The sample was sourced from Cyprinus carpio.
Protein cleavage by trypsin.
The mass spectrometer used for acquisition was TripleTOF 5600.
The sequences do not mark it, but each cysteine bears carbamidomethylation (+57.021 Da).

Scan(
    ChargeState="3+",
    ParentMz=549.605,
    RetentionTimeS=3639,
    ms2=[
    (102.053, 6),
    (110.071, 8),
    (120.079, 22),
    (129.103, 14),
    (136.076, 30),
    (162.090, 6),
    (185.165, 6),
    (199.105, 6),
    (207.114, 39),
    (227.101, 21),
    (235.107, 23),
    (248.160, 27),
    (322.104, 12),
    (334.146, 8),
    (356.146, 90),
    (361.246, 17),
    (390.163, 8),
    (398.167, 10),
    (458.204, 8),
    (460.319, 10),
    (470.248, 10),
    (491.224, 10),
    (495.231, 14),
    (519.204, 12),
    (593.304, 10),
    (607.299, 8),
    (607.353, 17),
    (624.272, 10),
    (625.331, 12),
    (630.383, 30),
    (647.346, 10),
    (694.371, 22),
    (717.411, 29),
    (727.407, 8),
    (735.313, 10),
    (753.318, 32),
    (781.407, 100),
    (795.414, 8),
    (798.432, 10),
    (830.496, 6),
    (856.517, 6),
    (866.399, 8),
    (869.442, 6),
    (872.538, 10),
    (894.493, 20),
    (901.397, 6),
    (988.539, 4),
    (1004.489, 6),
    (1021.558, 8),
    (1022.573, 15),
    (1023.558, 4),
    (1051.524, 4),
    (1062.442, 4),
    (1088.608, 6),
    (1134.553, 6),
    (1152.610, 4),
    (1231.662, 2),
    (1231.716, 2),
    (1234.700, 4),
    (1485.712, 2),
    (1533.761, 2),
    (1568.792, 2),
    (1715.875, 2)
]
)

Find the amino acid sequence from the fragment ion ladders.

In neutral form, the 3+ precursor at m/z 549.605 has a mass of 1645.793 Da.

y series, C-terminal residue first, counted from water plus a proton (19.018):
y2 248.160: +229.142 = a gap consistent with K + T
y3 361.246: +113.086 = L/I
y4 460.319: +99.073 = V
y5 607.353: +147.034 = M(+15.99)
y6 694.371: +87.018 = S
y7 781.407: +87.036 = S
y8 894.493: +113.086 = L/I
What is left from the last y ion to MH+: 752.31 = residues left unassigned

b series from the N-terminal end, starting value H+ (1.007):
b2 235.107: +234.100 = a gap consistent with A + Y, or F + S, or H + P
b3 398.167: +163.060 = Y
b4 495.231: +97.064 = P
b5 624.272: +129.041 = E
b6 753.318: +129.046 = E
b7 866.399: +113.081 = L/I

That gives (234.100 Da)YPEELSSM[Oxidation]VL(229.142 Da); these steps do not settle the rest. Mass does not tell L from I, so L stands for either.

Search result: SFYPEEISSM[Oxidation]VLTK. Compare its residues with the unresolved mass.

SF accounts for the 234.100 gap (calc. 234.100).
TK accounts for the 229.142 gap (calc. 229.143).
Its calculated mass is 1645.791 Da, and the precursor gives 1645.793.

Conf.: 99%
Assigned peaks: 781.407 y(7) | 356.146 int PEE | 207.114 a(2) | 753.318 b(6) | 136.076 immonium Y | 630.383 y(6)-CH4SO | 248.160 y(2) | 235.107 b(2) | 694.371 y(6) | 120.079 immonium F | 894.493 y(8) | 361.246 y(3) | 607.353 y(5) | 129.103 y(1)-H2O | 495.231 b(4) | 625.331 y(11)++ | 398.167 b(3) | 460.319 y(4) | 735.313 b(6)-H2O | 624.272 b(5) | 866.399 b(7) | 334.146 int SM[Oxidation]V | 1134.553 y(10)-H2O | 1023.558 y(9) | 1152.610 y(10)